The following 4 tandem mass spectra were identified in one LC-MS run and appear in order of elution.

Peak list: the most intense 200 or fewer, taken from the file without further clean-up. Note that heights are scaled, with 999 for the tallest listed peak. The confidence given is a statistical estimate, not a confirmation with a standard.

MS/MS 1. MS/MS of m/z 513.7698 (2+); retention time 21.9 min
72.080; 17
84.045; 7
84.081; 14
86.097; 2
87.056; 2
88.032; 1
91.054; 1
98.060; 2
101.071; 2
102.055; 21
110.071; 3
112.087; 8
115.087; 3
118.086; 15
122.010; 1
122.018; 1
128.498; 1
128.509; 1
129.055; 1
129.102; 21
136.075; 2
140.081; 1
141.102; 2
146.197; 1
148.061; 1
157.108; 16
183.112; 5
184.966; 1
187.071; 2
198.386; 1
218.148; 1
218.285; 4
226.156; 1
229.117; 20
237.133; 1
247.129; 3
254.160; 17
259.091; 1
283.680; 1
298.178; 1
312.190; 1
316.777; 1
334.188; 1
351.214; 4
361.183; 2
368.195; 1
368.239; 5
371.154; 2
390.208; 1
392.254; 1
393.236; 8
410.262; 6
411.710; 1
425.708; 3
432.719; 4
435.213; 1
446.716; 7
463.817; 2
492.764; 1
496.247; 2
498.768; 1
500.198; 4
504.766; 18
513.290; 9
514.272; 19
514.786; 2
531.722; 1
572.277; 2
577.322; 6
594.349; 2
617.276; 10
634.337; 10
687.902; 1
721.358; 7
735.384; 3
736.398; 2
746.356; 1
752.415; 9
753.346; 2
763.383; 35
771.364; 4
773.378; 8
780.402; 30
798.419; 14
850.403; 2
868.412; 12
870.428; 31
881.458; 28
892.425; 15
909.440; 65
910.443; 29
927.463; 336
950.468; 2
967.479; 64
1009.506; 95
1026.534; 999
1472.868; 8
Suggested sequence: RPRPSGEEV - very likely
Molecular formula: C42H71N15O15
Calculated monoisotopic mass: 1025.5254 Da
Precursor mass error: -0.3 ppm
Explained intensity: 66%
Organism: Homo sapiens
Residues the ladder does not order: P4-S5, G6-E7
Annotation: 118.09 -> y1 +V, 247.13 -> y2 +E, 617.28 -> y6, 773.38 -> y7 +R, 870.43 -> y8 +P, 254.16 -> b2 +RP, 410.26 -> b3 +R, 594.35 -> b5 +PS, 780.40 -> b7 +GE, 909.44 -> b8 +E, 229.12 -> y2-H2O, 237.13 -> b2-NH3, 392.25 -> b3-H2O, 393.24 -> b3-NH3, 577.32 -> b5-NH3, 634.34 -> b6-NH3, 763.38 -> b7-NH3, 892.43 -> b8-NH3, 446.72 -> b8-NH3++, 752.42 -> a7, 881.46 -> a8, 504.77 -> precursor-H2O++, 1026.53 -> precursor, 72.08 -> imm V, 84.05 -> imm E-H2O, 102.06 -> imm E, 112.09 -> imm R-NH3, 910.44 -> b8 isotope

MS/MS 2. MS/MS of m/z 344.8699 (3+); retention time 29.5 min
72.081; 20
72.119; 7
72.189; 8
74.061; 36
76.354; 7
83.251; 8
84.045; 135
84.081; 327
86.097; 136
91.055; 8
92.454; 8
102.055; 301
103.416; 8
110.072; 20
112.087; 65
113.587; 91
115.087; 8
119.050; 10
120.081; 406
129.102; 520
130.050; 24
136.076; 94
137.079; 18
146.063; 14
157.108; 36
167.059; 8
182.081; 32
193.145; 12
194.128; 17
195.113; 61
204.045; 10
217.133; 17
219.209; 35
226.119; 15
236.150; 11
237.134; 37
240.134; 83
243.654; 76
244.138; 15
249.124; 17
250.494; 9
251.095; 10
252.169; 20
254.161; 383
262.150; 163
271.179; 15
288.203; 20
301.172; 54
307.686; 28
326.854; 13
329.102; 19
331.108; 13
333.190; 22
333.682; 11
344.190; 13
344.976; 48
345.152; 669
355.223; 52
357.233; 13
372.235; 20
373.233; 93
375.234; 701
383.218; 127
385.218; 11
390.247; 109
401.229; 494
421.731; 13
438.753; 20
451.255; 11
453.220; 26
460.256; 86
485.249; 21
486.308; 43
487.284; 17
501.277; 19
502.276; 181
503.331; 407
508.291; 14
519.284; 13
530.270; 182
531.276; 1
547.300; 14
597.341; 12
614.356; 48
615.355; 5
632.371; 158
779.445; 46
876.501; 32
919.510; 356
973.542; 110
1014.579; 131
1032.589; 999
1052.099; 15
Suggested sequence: RPFEKSRL - near certain
Molecular formula: C46H77N15O12
Calculated monoisotopic mass: 1031.5876 Da
Precursor mass error: +0.2 ppm
Explained intensity: 63%
Organism: Homo sapiens
Residues the ladder does not order: none
Annotation: 288.20 -> y2 +RL, 375.23 -> y3 +S, 503.33 -> y4 +K, 252.17 -> y4++, 632.37 -> y5 +E, 779.45 -> y6 +F, 876.50 -> y7 +P, 438.75 -> y7++, 254.16 -> b2 +RP, 401.23 -> b3 +F, 530.27 -> b4 +E, 451.26 -> b7++ +KSR, 271.18 -> y2-NH3, 486.31 -> y4-NH3, 243.65 -> y4-NH3++, 614.36 -> y5-H2O, 307.69 -> y5-H2O++, 236.15 -> b2-H2O, 237.13 -> b2-NH3, 383.22 -> b3-H2O, 373.23 -> a3, 502.28 -> a4, 1032.59 -> precursor, 372.24 -> KSR internal, 501.28 -> EKSR internal, 84.05 -> imm E-H2O, 84.08 -> imm K-NH3, 86.10 -> imm L/I, 102.06 -> imm E, 112.09 -> imm R-NH3, 120.08 -> imm F, 531.28 -> b4 isotope, 615.36 -> y5-H2O isotope

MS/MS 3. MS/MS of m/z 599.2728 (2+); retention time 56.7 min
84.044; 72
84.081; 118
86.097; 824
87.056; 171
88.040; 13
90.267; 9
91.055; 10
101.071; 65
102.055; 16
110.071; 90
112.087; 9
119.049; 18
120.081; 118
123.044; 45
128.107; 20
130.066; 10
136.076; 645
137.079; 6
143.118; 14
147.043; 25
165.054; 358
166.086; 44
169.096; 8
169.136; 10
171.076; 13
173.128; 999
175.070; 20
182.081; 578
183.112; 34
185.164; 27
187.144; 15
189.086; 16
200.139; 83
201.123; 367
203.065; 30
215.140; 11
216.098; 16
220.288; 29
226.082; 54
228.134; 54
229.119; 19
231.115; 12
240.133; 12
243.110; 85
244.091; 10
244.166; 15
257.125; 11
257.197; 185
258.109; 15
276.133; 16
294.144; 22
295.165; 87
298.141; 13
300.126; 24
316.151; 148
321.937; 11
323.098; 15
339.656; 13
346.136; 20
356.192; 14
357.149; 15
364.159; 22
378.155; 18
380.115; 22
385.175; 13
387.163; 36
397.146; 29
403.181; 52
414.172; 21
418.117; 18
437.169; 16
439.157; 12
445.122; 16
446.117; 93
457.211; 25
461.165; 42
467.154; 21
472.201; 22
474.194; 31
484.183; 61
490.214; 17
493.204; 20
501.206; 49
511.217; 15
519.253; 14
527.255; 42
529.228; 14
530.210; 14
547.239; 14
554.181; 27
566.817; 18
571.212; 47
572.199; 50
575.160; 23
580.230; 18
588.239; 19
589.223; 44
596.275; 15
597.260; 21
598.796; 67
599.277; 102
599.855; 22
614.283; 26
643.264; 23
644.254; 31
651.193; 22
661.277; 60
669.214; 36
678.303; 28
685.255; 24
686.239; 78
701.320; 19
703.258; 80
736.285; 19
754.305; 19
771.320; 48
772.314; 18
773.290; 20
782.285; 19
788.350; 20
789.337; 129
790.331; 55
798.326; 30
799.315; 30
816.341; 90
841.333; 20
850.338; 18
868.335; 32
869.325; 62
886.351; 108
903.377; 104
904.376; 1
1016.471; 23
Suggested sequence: SLDSSGNQNLY - near certain
Molecular formula: C49H76N14O21
Calculated monoisotopic mass: 1196.5309 Da
Precursor mass error: +0.1 ppm
Explained intensity: 61%
Organism: Homo sapiens
Residues the ladder does not order: S1-L2
Annotation: 182.08 -> y1 +Y, 295.17 -> y2 +L, 201.12 -> b2 +SL, 316.15 -> b3 +D, 403.18 -> b4 +S, 490.21 -> b5 +S, 547.24 -> b6 +G, 661.28 -> b7 +N, 789.34 -> b8 +Q, 903.38 -> b9 +N, 1016.47 -> b10 +L, 519.25 -> y4-H2O, 183.11 -> b2-H2O, 298.14 -> b3-H2O, 385.18 -> b4-H2O, 472.20 -> b5-H2O, 529.23 -> b6-H2O, 643.26 -> b7-H2O, 644.25 -> b7-NH3, 771.32 -> b8-H2O, 772.31 -> b8-NH3, 886.35 -> b9-NH3, 173.13 -> a2, 175.07 -> SS internal, 200.14 -> NL-CO internal, 203.07 -> DS internal, 228.13 -> NL internal, 229.12 -> LD internal, 243.11 -> NQ internal, 346.14 -> SSGN internal, 356.19 -> QNL internal, 357.15 -> NQN internal, 387.16 -> SGNQ internal, 414.17 -> GNQN internal, 84.04 -> imm Q-NH3, 86.10 -> imm L/I, 87.06 -> imm N, 88.04 -> imm D, 101.07 -> imm Q, 136.08 -> imm Y, 137.08 -> imm Y isotope, 904.38 -> b9 isotope

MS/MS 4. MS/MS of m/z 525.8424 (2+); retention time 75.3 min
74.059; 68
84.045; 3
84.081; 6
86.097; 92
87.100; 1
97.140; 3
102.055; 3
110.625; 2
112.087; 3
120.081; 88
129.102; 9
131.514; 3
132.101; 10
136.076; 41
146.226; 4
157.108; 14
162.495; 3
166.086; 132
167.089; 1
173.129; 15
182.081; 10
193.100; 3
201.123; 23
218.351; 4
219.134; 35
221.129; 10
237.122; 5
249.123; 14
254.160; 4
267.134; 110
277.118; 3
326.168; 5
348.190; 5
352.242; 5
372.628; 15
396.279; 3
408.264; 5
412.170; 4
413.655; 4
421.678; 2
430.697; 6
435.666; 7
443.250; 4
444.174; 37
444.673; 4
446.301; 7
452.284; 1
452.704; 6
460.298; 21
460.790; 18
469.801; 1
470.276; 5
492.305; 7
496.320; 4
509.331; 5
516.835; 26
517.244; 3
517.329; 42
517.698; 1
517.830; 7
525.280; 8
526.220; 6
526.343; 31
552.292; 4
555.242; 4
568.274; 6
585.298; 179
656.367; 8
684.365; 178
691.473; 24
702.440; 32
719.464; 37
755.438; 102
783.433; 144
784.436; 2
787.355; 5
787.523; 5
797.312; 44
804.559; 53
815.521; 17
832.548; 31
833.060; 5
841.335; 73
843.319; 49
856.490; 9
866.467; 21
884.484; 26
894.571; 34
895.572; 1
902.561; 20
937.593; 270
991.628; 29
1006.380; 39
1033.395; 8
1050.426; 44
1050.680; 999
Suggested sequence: RPRVPLISI - very likely
Molecular formula: C48H87N15O11
Calculated monoisotopic mass: 1049.6709 Da
Precursor mass error: -0.7 ppm
Explained intensity: 43%
Organism: Homo sapiens
Residues the ladder does not order: R3-V4, P5-L6
Annotation: 132.10 -> y1 +I, 219.13 -> y2 +S, 894.57 -> y8, 254.16 -> b2 +RP, 509.33 -> b4 +RV, 719.46 -> b6 +PL, 832.55 -> b7 +I, 460.30 -> b8++ +S, 201.12 -> y2-H2O, 492.31 -> b4-NH3, 702.44 -> b6-NH3, 815.52 -> b7-NH3, 408.26 -> b7-NH3++, 902.56 -> b8-NH3, 691.47 -> a6, 804.56 -> a7, 516.84 -> precursor-H2O++, 517.33 -> precursor-NH3++, 1050.68 -> precursor, 86.10 -> imm L/I, 112.09 -> imm R-NH3, 87.10 -> imm L/I isotope, 517.83 -> precursor-NH3++ isotope, 895.57 -> y8 isotope

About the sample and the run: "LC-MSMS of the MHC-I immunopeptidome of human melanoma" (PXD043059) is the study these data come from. This sample is of Homo sapiens origin. The workflow contained no protease digestion step. Recorded on orbitrap.